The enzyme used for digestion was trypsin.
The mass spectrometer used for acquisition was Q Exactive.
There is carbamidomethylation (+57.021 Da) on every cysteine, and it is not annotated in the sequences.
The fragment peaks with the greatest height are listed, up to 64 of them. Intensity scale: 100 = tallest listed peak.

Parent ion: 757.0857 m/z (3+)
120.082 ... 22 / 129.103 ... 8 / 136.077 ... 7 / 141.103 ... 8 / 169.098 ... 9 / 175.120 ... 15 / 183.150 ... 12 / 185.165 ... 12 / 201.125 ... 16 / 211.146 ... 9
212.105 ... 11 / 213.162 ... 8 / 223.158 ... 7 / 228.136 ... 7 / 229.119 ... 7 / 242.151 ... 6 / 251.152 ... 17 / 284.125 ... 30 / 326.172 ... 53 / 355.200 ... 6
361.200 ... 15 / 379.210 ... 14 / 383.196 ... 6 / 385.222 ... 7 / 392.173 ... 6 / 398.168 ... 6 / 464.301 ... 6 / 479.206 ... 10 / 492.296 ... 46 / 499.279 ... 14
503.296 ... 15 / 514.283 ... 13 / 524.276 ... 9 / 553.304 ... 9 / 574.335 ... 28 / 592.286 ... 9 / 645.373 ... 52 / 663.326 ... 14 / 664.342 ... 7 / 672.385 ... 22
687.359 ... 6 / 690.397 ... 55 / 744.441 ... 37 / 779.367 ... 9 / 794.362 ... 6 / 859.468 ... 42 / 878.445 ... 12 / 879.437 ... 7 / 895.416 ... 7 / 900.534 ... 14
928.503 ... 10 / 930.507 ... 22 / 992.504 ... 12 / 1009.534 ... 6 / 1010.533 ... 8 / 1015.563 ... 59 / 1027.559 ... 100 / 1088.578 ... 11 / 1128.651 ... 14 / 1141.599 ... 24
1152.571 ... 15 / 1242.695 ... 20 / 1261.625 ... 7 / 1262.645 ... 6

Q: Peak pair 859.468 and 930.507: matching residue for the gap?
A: Measured gap 71.039 versus residue mass 71.037: a match to alanine (A).

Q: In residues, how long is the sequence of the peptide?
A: Residue count: 21.

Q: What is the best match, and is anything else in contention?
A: HLQLPTPIDINPADVAATLNR
Match probability: 99%
Could also be: none found

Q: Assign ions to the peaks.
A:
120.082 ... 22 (?) / 129.103 ... 8 (?) / 136.077 ... 7 (?) / 141.103 ... 8 (internal PA-CO) / 169.098 ... 9 (internal PA) / 175.120 ... 15 (y1) / 183.150 ... 12 (internal LP-CO) / 185.165 ... 12 (?) / 201.125 ... 16 (internal ID-CO) / 211.146 ... 9 (internal LP)
212.105 ... 11 (internal NP) / 213.162 ... 8 (?) / 223.158 ... 7 (a2) / 228.136 ... 7 (internal IN) / 229.119 ... 7 (internal ID) / 242.151 ... 6 (internal LQ) / 251.152 ... 17 (b2) / 284.125 ... 30 (internal PAD) / 326.172 ... 53 (internal PID) / 355.200 ... 6 (?)
361.200 ... 15 (b3-H2O) / 379.210 ... 14 (b3) / 383.196 ... 6 (internal PADV) / 385.222 ... 7 (y3-NH3) / 392.173 ... 6 (?) / 398.168 ... 6 (internal NPAD) / 464.301 ... 6 (a4) / 479.206 ... 10 (?) / 492.296 ... 46 (b4) / 499.279 ... 14 (b9-H2O(2+))
503.296 ... 15 (y4) / 514.283 ... 13 (y10(2+)) / 524.276 ... 9 (internal PTPID) / 553.304 ... 9 (internal PIDIN) / 574.335 ... 28 (y5) / 592.286 ... 9 (?) / 645.373 ... 52 (y6) / 663.326 ... 14 (?) / 664.342 ... 7 (?) / 672.385 ... 22 (b6-H2O)
687.359 ... 6 (?) / 690.397 ... 55 (b6) / 744.441 ... 37 (y7) / 779.367 ... 9 (?) / 794.362 ... 6 (?) / 859.468 ... 42 (y8) / 878.445 ... 12 (?) / 879.437 ... 7 (?) / 895.416 ... 7 (?) / 900.534 ... 14 (b8)
928.503 ... 10 (?) / 930.507 ... 22 (y9) / 992.504 ... 12 (?) / 1009.534 ... 6 (?) / 1010.533 ... 8 (y10-NH3) / 1015.563 ... 59 (b9) / 1027.559 ... 100 (y10) / 1088.578 ... 11 (?) / 1128.651 ... 14 (b10) / 1141.599 ... 24 (y11)
1152.571 ... 15 (?) / 1242.695 ... 20 (b11) / 1261.625 ... 7 (?) / 1262.645 ... 6 (?)

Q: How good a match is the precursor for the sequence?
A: Referenced to the computed m/z of 757.0815, the error is +5.6 ppm.

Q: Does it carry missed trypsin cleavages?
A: No.